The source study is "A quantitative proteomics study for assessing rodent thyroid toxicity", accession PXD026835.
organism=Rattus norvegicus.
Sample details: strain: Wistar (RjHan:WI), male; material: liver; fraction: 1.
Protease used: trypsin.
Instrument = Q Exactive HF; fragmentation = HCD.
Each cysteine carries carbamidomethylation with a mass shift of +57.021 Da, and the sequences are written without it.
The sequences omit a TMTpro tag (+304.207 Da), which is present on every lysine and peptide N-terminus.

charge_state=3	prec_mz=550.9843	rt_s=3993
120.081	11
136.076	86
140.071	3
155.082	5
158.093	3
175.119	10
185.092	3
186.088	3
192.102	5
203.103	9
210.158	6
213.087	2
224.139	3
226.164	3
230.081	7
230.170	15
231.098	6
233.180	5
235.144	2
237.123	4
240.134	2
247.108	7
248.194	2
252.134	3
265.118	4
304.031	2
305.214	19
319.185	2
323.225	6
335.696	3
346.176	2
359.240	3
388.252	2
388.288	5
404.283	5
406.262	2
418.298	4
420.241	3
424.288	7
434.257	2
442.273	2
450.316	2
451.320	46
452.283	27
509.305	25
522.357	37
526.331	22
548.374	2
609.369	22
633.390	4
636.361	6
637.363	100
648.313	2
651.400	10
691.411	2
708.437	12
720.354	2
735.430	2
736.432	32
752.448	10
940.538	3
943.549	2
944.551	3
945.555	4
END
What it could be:
#1 FGQVYTEAK (99%)
PTMs: only the fixed ones
Molecular formula: C64[13C]14H121N13[15N]4O21
Intensity explained: 75%
From protein: Dolichyl-diphosphooligosaccharide--protein glycosyltransferase subunit STT3A (Stt3a, A0A8I6AND0)
Location: 695-703
Precursor neutral mass: 1649.931 Da
Ion assignments:
m/z 451.320: y1
m/z 226.164: y1^2
m/z 522.357: y2
m/z 651.400: y3
m/z 752.448: y4
m/z 452.283: b1
m/z 509.305: b2
m/z 637.363: b3
m/z 736.432: b4
m/z 633.390: y3-H2O
m/z 424.288: a1
m/z 609.369: a3
m/z 708.437: a4
m/z 158.093: internal GQ-CO
m/z 186.088: internal GQ
m/z 203.103: internal TE-CO
m/z 213.087: internal TE-H2O
m/z 231.098: internal TE
m/z 237.123: internal YT-CO
m/z 247.108: internal YT-H2O
m/z 265.118: internal YT
m/z 120.081: Imm-F
m/z 136.076: Imm-Y
m/z 305.214: cleaved tag